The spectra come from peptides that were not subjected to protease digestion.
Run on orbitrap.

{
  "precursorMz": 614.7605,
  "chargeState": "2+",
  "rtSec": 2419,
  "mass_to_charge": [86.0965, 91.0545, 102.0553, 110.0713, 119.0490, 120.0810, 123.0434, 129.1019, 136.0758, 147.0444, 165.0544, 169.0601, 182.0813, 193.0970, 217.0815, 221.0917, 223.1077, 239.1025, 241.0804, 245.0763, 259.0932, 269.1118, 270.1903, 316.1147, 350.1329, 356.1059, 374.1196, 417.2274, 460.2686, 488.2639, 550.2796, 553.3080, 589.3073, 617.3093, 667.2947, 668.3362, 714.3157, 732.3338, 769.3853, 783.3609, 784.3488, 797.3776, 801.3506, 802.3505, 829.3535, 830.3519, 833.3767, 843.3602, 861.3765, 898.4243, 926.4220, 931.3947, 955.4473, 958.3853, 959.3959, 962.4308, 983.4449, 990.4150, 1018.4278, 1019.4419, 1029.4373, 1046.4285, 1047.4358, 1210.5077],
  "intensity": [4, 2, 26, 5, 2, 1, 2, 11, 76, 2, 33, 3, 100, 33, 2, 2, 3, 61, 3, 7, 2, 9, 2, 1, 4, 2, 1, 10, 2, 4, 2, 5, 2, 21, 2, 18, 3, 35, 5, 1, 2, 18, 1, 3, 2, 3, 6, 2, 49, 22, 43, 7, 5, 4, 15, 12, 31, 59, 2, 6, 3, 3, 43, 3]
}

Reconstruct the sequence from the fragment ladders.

A precursor at m/z 614.7605 with charge 2+ means a neutral mass of 1227.506 Da.

For the b series, read from the N-terminus and start from a proton (1.007):
b2 270.1903: +269.1830 = maybe L/I + R; order not shown
b3 417.2274: +147.0371 = M(+15.99)
b4 488.2639: +71.0365 = A
b5 617.3093: +129.0454 = E
b6 732.3338: +115.0245 = D
b7 861.3765: +129.0427 = E
b8 990.4150: +129.0385 = E
b9 1047.4358: +57.0208 = G
Delta mass, final b ion to full peptide (MH+ minus water): 163.07 = Y

So far the sequence reads <269.1830>M[Oxidation]AEDEEGY, with masses in place of the unread parts.

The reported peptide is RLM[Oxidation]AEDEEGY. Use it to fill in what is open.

269.1830 Da is RL, whose residues add up to 269.185.
Its calculated mass is 1227.508 Da, and the precursor gives 1227.506.

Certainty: 0.99
Fragment ions:
182.0813 → y1
136.0758 → Imm-Y
239.1025 → y2
990.4150 → b8
861.3765 → b7
926.4220 → b8-64
1047.4358 → b9
732.3338 → b6
983.4449 → b9-64
102.0553 → Imm-E
617.3093 → b5
668.3362 → b6-64
797.3776 → b7-64
417.2274 → b3
245.0763 → int. ED
833.3767 → a7
1019.4419 → a9
553.3080 → b5-64
488.2639 → b4
86.0965 → Imm-L/I
350.1329 → y3-18
1029.4373 → b9-18
241.0804 → int. EE-18
270.1903 → b2
843.3602 → b7-18
217.0815 → int. ED-28
356.1059 → int. EDE-18
460.2686 → a4
221.0917 → y2-18
259.0932 → int. EE
374.1196 → int. EDE
316.1147 → int. AED